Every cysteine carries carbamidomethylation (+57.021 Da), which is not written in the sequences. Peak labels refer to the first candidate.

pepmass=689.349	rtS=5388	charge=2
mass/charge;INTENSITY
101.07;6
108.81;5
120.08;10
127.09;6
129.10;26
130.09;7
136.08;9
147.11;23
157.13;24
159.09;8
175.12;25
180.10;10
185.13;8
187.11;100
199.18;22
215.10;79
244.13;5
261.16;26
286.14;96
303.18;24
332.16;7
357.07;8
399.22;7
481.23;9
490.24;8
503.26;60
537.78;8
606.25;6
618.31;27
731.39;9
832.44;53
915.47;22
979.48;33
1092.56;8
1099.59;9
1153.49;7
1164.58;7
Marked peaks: [(147.11, "y1+"), (261.16, "y2+"), (618.31, "y5+"), (731.39, "y6+"), (832.44, "y7+"), (979.48, "y8+"), (490.24, "y8++"), (1092.56, "y9+"), (215.10, "b2+"), (286.14, "b3+"), (399.22, "b4+"), (129.10, "y1-H2O+"), (130.09, "y1-NH3+"), (244.13, "y2-NH3+"), (915.47, "y8-CH4SO+"), (481.23, "y8-H2O++"), (537.78, "y9-H2O++"), (187.11, "a2+"), (157.13, "int AL-CO"), (185.13, "int AL"), (332.16, "int ALM[Oxidation]")]
First choice: DVALM[Oxidation]TIDEINK [0.99]
PTMs: oxidation on M5; Cleavages seen: 8 of 11; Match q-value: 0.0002; Order not fixed by the main ion series: D1-V2, D8-I10

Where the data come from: Digestion: trypsin. The measurements used Q Exactive HF as the mass spectrometer and HCD for fragmentation.